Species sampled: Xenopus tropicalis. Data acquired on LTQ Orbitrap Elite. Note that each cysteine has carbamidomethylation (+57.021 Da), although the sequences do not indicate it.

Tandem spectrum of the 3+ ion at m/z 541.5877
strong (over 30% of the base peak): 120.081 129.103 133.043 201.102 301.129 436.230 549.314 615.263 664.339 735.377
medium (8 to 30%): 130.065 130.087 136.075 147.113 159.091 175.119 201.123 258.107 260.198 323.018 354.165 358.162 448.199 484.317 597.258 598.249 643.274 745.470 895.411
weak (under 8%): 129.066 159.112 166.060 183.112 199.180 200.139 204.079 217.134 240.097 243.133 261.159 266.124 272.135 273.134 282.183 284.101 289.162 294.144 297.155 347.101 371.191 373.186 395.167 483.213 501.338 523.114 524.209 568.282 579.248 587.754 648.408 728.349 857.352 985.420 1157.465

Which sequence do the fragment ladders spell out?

The precursor at m/z 541.5877, charge 3+, has a neutral mass of 1621.741 Da.

From a start of water plus a proton (19.018), the y ions read from the C-terminal end:
y1 175.119: +156.101 = R
y2 289.162: +114.043 = N
y3 436.230: +147.068 = F
y4 549.314: +113.084 = L/I
y5 664.339: +115.025 = D
y6 735.377: +71.038 = A
y7 895.411: +160.034 = C(+57.02)
From the final y ion to the whole peptide (MH+): 727.34 = an unassigned stretch

With a proton (1.007) as the starting point, the b ladder from the N-terminus reads:
b2 258.107: +257.100 = a gap that fits A + W, or C(+57.02) + P, or E + Q (order open)
b3 371.191: +113.084 = L/I
b5 615.263: +244.072 = a gap that fits D + E, or M(+15.99) + P (order open)
b6 728.349: +113.086 = L/I

Reading, N- to C-terminus: <257.100>L<244.072>LCADLFNR (unresolved stretches are given as masses). Any L could be I.

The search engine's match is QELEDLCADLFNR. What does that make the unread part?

257.100: QE, 257.101 by calculation
244.072: ED, 244.070 by calculation
Peptide mass: 1621.741 Da (calculated).

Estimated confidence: confident
Peak identities: y1+ 175.119, y2+ 289.162, y3+ 436.230, y4+ 549.314, y5+ 664.339, y6+ 735.377, y7+ 895.411, b2+ 258.107, b3+ 371.191, b5+ 615.263, b6+ 728.349, y2-NH3+ 272.135, b2-H2O+ 240.097, b3-NH3+ 354.165, b4-NH3+ 483.213, b5-H2O+ 597.258, internal-EL 243.133, internal-LF 261.159, internal-CAD 347.101, internal-LED 358.162, immonium F 120.081, immonium C(cam) 133.043